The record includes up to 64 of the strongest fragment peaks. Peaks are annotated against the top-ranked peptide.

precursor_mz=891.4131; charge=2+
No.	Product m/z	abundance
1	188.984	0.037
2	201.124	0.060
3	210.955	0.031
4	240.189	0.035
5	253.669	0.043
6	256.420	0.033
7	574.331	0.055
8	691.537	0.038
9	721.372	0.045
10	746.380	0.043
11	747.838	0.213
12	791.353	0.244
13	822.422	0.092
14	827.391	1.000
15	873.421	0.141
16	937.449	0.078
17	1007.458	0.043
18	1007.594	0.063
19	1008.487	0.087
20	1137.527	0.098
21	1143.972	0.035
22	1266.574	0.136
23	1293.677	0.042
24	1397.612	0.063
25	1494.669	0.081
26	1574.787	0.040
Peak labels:
721.37	y6
822.42	y7 +T
937.45	y8 +D
1008.49	y9 +A
1137.53	y10 +E
1266.57	y11 +E
1397.61	y12 +M
1494.67	y13 +P
747.84	y13^2
791.35	y14^2 +S
201.12	b2 +TV
Top hit: TVSPMEEADTKETSEK - high, 99%
PTMs: none; Mass error: +4.5 ppm; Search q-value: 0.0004; Organism: Saccharomyces cerevisiae; Precursor neutral mass: 1780.812 Da; Order not fixed by the main ion series: T1-V2, K11-K16

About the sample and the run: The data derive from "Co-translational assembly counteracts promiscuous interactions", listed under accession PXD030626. The biological material was derived from Saccharomyces cerevisiae. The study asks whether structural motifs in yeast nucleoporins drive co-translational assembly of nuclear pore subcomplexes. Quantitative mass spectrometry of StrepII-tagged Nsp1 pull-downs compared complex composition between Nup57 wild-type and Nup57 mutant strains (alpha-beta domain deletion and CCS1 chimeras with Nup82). Conditions of this sample: material: affinity pull-down eluate. Proteins were proteolysed with trypsin. Analysis was carried out on Orbitrap Fusion Lumos. Peaks come from MaxQuant's processed lists, in which most multiply charged fragments are given as 1+.